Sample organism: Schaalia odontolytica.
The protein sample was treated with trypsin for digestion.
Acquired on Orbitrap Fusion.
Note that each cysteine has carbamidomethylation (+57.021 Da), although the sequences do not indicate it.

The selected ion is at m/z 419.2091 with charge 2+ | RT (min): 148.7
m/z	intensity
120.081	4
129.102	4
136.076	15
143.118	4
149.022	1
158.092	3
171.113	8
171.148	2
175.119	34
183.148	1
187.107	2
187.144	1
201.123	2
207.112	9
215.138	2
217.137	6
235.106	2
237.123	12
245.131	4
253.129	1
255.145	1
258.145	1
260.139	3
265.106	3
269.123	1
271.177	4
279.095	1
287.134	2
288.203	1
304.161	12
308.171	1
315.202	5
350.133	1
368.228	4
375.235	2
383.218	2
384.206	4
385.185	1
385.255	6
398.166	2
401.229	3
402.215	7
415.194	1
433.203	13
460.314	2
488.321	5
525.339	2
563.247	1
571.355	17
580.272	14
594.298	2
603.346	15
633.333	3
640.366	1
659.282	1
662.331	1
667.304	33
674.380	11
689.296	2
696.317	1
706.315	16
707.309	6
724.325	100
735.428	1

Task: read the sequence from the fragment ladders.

The uncharged mass of the precursor at m/z 419.2091 (2+) is 836.404 Da.

Here is the y series, read from the C-terminus and starting from water plus a proton (19.018):
y1 175.119: +156.101 = R
y2 304.161: +129.042 = E
y3 433.203: +129.042 = E
y4 580.272: +147.069 = F
y5 667.304: +87.032 = S
y6 724.325: +57.021 = G
Gap between the last y ion and the whole peptide (MH+): 113.09 = L/I

Reading the b ions from the N-terminus, with a proton (1.007) as the start:
b2 171.113: +170.106 = a gap consistent with A + V, or G + L/I
b3 258.145: +87.032 = S

The peptide matched here is LGSFEER; its mass is calculated as 836.403 Da. These steps cannot tell L from I.

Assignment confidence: confident, 99%
What each peak is: 120.08: immonium F, 143.12: a2, 158.09: y1-NH3, 171.11: b2, 175.12: y1, 207.11: int. SF-CO, 235.11: int. SF, 258.15: b3, 287.13: y2-NH3, 304.16: y2, 415.19: y3-H2O, 433.20: y3, 563.25: y4-NH3, 580.27: y4, 667.30: y5, 706.32: y6-H2O, 724.33: y6